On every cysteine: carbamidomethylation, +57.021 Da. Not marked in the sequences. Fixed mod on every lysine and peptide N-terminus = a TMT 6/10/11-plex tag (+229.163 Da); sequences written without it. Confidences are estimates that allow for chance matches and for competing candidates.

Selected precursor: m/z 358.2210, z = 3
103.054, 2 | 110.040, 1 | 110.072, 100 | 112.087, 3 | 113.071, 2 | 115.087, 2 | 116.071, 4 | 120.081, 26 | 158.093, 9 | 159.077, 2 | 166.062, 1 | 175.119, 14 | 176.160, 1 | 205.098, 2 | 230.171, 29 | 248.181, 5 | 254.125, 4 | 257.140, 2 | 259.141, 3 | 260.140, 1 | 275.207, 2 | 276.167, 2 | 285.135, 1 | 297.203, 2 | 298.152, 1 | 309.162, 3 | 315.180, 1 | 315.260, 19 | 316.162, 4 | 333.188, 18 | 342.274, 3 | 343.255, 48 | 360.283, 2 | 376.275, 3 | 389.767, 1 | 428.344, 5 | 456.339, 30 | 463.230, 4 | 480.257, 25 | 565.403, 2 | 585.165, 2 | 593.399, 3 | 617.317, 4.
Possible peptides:
1. IIHFGTR 98%
Modifications: only the fixed ones; Precursor error: +1.8 ppm; Explained intensity: 90%; Backbone bonds with an ion: 6 of 6; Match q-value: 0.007; Protein match: Complement C5 (C5, P01031); Position in protein: 509-515; Precursor neutral mass: 1071.641 Da
Peak annotations: 110.072 [imm. H]; 112.087 [imm. R-NH3]; 120.081 [imm. F]; 158.093 [y1-NH3]; 159.077 [internal GT]; 175.119 [y1]; 205.098 [internal FG]; 230.171 [tag ion]; 257.140 [internal HF-CO]; 259.141 [y2-NH3]; 276.167 [y2]; 285.135 [internal HF]; 297.203 [b3++]; 309.162 [y5++]; 315.180 [y3-H2O]; 315.260 [a1]; 316.162 [y3-NH3]; 333.188 [y3]; 343.255 [b1]; 428.344 [a2]; 456.339 [b2]; 463.230 [y4-NH3]; 480.257 [y4]; 565.403 [a3]; 593.399 [b3]; 617.317 [y5]

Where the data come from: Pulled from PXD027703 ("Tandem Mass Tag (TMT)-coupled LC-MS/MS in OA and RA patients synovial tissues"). The sample was obtained from Homo sapiens. Sample details: run type: fraction series; material: synovial tissue; mixed groups: rheumatoid arthritis pools and osteoarthritis pools; extract: high pH reversed-phase peptide fraction. The protein sample was treated with trypsin for digestion. Instrument used: Q Exactive. Fragmentation used: HCD.